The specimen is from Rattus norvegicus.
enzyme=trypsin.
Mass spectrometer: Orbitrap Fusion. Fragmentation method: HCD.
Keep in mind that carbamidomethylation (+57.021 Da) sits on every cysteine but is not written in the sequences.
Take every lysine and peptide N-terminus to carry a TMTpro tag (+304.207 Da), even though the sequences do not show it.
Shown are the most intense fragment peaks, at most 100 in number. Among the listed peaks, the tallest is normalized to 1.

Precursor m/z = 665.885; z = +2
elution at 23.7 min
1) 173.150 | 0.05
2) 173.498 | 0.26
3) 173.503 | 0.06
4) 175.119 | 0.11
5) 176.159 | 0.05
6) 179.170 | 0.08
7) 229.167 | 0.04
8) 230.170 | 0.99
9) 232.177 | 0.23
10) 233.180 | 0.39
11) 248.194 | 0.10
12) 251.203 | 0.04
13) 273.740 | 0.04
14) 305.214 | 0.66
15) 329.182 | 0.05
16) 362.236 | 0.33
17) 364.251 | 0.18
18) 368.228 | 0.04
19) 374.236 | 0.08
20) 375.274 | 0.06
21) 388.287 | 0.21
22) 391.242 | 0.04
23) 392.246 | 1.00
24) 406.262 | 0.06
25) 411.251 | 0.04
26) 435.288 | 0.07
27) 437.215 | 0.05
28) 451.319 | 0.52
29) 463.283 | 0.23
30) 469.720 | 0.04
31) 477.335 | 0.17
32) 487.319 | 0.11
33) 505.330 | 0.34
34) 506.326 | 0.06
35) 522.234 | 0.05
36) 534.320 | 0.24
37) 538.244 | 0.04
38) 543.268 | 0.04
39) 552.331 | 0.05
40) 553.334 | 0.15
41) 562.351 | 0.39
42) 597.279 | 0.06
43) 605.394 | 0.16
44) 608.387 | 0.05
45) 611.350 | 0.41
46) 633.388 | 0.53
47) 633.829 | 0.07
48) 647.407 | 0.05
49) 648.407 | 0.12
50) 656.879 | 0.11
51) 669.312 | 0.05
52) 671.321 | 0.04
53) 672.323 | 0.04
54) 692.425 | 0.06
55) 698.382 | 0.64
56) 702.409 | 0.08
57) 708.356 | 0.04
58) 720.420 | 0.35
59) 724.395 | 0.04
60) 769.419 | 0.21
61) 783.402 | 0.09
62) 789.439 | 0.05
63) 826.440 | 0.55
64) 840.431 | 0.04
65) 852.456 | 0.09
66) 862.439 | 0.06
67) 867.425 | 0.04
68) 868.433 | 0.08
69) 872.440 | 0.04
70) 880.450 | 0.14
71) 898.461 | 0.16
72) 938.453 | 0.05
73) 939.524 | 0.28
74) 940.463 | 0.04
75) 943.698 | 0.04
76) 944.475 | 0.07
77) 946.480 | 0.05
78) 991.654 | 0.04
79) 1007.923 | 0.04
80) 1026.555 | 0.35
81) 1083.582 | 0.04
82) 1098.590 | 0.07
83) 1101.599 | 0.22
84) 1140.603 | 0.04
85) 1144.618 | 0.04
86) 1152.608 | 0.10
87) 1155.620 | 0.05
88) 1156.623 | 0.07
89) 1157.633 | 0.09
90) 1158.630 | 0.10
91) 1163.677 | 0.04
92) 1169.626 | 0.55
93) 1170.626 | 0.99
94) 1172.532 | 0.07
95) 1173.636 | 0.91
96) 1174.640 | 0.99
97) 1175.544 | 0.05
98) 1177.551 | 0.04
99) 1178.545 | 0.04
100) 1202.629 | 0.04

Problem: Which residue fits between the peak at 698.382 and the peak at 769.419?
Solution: The distance between the peaks is 71.037, which fits the residue mass of alanine (A), 71.037.

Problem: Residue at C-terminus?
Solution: K (lysine).

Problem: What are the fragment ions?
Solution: 451.319 is y1 +K, 611.350 is y2 +C, 698.382 is y3 +S, 769.419 is y4 +A, 826.440 is y5 +G, 939.524 is y6 +L, 392.246 is b1 +S, 505.330 is b2 +L, 562.351 is b3 +G, 633.388 is b4 +A, 720.420 is b5 +S, 880.450 is b6 +C, 487.319 is b2-18, 702.409 is b5-18, 862.439 is b6-18, 364.251 is a1, 477.335 is a2, 605.394 is a4, 692.425 is a5, 852.456 is a6, 656.879 is precursor-18(2+), 329.182 is LGAS internal, 305.214 is tag ion

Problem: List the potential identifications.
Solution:
- SLGASCK	confident

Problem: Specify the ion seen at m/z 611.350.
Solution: Identity of m/z 611.350: y2 - the last 2 residues (CK), charge 1+.

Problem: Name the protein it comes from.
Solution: SPARC/osteonectin, cwcv and kazal like domains proteoglycan 2 (Spock2, A0ABK0M3A9), residues 240 to 246.